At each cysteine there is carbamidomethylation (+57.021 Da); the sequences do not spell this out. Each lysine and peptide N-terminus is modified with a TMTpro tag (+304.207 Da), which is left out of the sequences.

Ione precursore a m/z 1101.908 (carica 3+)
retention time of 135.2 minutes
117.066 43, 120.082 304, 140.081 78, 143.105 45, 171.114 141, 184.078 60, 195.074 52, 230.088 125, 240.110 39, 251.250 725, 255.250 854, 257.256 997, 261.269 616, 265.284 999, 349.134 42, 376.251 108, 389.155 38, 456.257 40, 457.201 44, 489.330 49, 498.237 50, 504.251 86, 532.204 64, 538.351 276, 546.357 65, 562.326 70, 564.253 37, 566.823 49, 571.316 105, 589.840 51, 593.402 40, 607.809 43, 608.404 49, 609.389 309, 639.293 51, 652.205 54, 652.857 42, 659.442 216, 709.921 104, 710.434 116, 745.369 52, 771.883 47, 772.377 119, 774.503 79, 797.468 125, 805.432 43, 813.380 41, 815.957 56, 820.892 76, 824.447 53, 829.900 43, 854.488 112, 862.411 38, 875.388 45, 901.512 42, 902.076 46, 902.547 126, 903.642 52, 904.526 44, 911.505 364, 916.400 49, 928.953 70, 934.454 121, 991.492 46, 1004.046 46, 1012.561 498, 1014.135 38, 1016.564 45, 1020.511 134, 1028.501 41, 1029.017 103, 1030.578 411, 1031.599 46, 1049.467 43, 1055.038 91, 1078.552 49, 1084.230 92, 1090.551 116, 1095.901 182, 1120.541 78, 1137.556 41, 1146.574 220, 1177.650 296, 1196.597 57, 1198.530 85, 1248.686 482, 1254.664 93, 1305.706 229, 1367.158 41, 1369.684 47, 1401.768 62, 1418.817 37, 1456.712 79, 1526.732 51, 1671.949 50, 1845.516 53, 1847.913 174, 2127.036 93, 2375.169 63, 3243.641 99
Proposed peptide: ALGLDQQFAGLDLNSSDNQTGGSTASK
Confidence: 0.99
PTMs: only the fixed ones
Theoretical neutral mass: 3302.6876 Da
Source protein: RNA helicase (Ddx3x, G3GSH5)
Species: Cricetulus griseus
Precursor neutral mass: 3302.702 Da
Peptide ends: one end was not made by the enzyme
Fragment matches: 1012.561 is y8+, 1248.686 is b9+, 1030.578 is b7+, 911.505 is y7+, 609.389 is y3+, 120.082 is imm F, 1177.650 is b8+, 538.351 is y2+, 1305.706 is b10+, 659.442 is b4+, 1095.901 is prec-H2O+++, 797.468 is y5+, 934.454 is y16-H2O++, 772.377 is y13++, 710.434 is y4+, 854.488 is y6+, 376.251 is b1+, 1254.664 is y10+, 2127.036 is y19+, 1456.712 is y12+, 820.892 is y14-NH3++, 546.357 is b3+, 2375.169 is b20-H2O+, 1401.768 is b11-NH3+, 1526.732 is y13-NH3+, 489.330 is b2+, 1369.684 is y11+, 991.492 is y17-NH3++, 1137.556 is y20++, 1028.501 is y18++, 456.257 is y7++

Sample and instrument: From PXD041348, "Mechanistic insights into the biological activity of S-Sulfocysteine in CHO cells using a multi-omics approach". The sample is from Cricetulus griseus. Sample details: run type: fraction series; strain: CHO-K1 GS; material: cells; extract: tryptic peptides, high pH reversed-phase fraction; fraction: fraction 3. The digest was prepared with trypsin. MS used: timsTOF Pro.